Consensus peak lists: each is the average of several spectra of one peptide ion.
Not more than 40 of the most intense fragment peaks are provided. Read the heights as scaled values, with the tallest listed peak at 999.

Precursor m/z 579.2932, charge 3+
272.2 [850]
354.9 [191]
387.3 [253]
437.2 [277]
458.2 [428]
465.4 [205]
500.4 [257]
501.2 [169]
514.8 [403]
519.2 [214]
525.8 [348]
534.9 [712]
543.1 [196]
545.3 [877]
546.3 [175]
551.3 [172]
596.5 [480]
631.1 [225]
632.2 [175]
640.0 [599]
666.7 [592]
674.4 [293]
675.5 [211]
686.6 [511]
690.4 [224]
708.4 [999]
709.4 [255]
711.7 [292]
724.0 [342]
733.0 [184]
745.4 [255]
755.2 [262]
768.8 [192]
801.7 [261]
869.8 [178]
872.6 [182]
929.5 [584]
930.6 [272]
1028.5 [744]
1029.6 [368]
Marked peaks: 272.2: y2+; 354.9: y6++; 387.3: y3+; 437.2: b8++; 458.2: y4+; 465.4: b9++; 500.4: b4+; 514.8: b10++; 545.3: y5+; 546.3: y5+ 13C; 596.5: b11++; 631.1: b12-H2O++; 640.0: b12++; 666.7: b13-H2O++; 674.4: a6+; 690.4: y6-H2O+; 708.4: y6+; 709.4: y6+ 13C; 711.7: y13++; 724.0: b14-H2O++; 733.0: b14++; 768.8: y14++; 872.6: b8+; 929.5: b9+; 930.6: b9+ 13C; 1028.5: b10+; 1029.6: b10+ 13C
Proposed peptides:
  VTIWSDVAGVYSADPR	99%
Elemental formula: C78H118N20O25
Theoretical neutral mass: 1734.8577 Da
Share of listed intensity explained: 75%
Cleavages seen: 10 of 15
Residues the ladder does not order: V1-T2, S5-A8, P15-R16

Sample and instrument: Sample source (organism): Escherichia coli. Fragmentation | CID. MS2 resolution: low (0.5 m/z tolerance).